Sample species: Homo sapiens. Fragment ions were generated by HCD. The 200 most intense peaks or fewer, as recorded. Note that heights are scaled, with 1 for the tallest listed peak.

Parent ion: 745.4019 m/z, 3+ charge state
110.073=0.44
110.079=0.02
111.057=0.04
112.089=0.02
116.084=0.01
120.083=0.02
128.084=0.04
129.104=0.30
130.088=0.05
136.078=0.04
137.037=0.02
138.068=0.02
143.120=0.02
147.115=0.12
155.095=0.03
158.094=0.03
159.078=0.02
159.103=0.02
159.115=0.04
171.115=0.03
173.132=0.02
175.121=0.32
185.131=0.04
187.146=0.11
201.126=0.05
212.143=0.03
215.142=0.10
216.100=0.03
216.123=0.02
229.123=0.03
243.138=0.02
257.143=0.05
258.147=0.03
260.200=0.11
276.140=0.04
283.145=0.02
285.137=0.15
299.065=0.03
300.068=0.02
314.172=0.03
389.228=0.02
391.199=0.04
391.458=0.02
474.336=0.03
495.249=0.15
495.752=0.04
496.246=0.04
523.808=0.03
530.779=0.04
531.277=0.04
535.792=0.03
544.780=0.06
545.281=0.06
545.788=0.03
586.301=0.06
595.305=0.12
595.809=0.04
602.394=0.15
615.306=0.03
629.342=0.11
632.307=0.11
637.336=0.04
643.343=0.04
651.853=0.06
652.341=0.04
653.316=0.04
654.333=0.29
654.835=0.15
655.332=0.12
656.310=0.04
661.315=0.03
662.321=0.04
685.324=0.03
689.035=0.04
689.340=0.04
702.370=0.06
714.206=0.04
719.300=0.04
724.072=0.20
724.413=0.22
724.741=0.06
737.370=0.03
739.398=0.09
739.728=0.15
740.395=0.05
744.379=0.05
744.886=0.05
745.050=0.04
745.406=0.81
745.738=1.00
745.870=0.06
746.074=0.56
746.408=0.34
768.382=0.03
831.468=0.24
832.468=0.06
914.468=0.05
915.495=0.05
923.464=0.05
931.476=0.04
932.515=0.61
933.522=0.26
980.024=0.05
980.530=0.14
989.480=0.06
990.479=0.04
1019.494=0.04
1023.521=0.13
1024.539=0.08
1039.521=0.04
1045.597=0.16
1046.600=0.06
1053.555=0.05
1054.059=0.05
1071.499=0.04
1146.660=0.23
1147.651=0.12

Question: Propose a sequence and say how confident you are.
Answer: KM(ox)IQDGKGDVTITNDGATILK
Match confidence: high, 99%

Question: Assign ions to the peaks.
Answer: y1 = 147.12; y2 = 260.20; y3++ = 187.15; y4 = 474.34; y6 = 602.39; y8 = 831.47; y9 = 932.52; y10 = 1045.60; y11 = 1146.66; y19++ = 980.02; y20++ = 1053.56; b2 = 276.14; b3 = 389.23; b5 = 632.31; b6 = 689.34; b9 = 989.48; b9++ = 495.25; b10++ = 544.78; b11++ = 595.31; b12++ = 651.85; b13++ = 702.37; b18++ = 931.48; y1-H2O = 129.10; y1-NH3 = 130.09; y9-NH3 = 915.50; y18-H2O++ = 914.47; b2-CH4SO = 212.14; b11-H2O++ = 586.30; b12-NH3++ = 643.34; precursor-CH4SO+++ = 724.07; precursor-H2O+++ = 739.40; precursor-NH3+++ = 739.73; precursor+++ = 745.41; b9++ M+1 = 495.75; b10++ M+1 = 545.28; b10++ M+2 = 545.79; b11++ M+1 = 595.81; precursor-CH4SO+++ M+1 = 724.41; precursor-CH4SO+++ M+2 = 724.74; precursor+++ M+1 = 745.74; precursor+++ M+2 = 746.07; precursor+++ M+3 = 746.41; y8 M+1 = 832.47; y9 M+1 = 933.52; b9 M+1 = 990.48; y10 M+1 = 1046.60; y20++ M+1 = 1054.06

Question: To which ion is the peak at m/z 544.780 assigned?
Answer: Ion b10++ is the peak at m/z 544.780: the first 10 residues (KMIQDGKGDV), charge 2+.

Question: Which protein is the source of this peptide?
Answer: T-complex protein 1 subunit delta (CCT4, P50991), residues 59 to 79.

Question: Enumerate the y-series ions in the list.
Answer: y1, y2, y3, y4, y6, y8, y9, y10, y11, y19 and y20.

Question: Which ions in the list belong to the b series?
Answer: b2, b3, b5, b6, b9, b10, b11, b12, b13 and b18.